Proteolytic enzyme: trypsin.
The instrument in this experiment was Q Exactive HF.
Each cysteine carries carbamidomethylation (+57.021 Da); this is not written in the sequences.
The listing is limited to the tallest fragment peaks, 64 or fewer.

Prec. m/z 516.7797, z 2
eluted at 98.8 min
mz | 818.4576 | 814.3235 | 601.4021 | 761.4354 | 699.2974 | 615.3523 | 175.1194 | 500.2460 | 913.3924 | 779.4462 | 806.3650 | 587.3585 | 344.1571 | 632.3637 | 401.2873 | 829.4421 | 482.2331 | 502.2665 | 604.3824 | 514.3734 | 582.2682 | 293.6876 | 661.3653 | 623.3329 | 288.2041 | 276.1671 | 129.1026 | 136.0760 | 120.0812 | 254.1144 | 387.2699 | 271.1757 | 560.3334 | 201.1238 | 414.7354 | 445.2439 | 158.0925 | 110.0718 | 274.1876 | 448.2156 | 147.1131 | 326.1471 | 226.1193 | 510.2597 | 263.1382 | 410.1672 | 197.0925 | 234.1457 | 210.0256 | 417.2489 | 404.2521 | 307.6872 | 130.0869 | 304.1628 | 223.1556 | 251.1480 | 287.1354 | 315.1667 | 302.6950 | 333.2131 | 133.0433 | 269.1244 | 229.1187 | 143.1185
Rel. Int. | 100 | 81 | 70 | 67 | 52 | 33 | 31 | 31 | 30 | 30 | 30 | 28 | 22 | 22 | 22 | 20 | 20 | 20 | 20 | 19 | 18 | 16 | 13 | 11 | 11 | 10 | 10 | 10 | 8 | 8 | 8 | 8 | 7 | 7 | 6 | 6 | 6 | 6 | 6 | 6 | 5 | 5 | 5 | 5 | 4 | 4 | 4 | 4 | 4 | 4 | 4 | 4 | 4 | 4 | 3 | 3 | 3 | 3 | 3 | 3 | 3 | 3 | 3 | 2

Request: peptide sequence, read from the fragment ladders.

The precursor at m/z 516.7797 with charge 2+ has a neutral mass of 1031.545 Da.

The y series is read from the C-terminus and starts from water plus a proton (19.018):
y1 175.1194: +156.1016 = R
y2 288.2041: +113.0847 = L/I
y3 401.2873: +113.0832 = L/I
y4 514.3734: +113.0861 = L/I
y5 601.4021: +87.0287 = S
y6 761.4354: +160.0333 = C(+57.02)
y7 818.4576: +57.0222 = G
How far from the last y ion to MH+? 214.09 = a mass that would fit D + V

What the steps support is [gap 214.09]GCSLLLR; they leave the rest open. L stands for leucine or isoleucine, which have the same mass.

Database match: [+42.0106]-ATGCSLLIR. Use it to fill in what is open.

- [+42.0106]-AT: calculated 214.095, observed 214.09
Peptide mass: 1031.543 Da (calculated).

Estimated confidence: 0.99
Labelled peaks: y7 (818.4576), y5 (601.4021), y6 (761.4354), y1 (175.1194), y3 (401.2873), y4 (514.3734), y2 (288.2041), b3-H2O (254.1144), y2-NH3 (271.1757), y1-NH3 (158.0925), b2-H2O (197.0925), Imm-C(cam) (133.0433)